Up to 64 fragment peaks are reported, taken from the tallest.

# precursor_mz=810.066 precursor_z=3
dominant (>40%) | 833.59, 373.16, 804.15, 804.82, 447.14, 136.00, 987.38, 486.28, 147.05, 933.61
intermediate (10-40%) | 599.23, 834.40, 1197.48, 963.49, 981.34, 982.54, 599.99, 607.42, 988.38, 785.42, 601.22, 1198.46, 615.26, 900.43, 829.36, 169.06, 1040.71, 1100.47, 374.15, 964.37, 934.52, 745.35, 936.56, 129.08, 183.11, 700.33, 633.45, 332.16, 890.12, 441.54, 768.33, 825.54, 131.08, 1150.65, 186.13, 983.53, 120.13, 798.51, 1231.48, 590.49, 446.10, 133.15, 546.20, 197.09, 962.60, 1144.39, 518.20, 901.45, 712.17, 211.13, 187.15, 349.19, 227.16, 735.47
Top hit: no confident match
Measured neutral mass: 2427.176 Da

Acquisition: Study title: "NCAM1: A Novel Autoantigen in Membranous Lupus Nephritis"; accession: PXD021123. Origin (species): Homo sapiens. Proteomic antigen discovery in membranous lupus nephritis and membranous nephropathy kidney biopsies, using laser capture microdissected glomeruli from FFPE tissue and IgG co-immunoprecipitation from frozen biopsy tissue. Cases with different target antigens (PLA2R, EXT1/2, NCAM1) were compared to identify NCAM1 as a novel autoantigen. Experimental condition: material: frozen kidney biopsy tissue; extract: IgG co-immunoprecipitation (protein G beads). Cleavage enzyme: trypsin. Spectra were recorded on Orbitrap Fusion Lumos using HCD fragmentation. Fragments were measured at unit resolution, so match them within 0.5 m/z.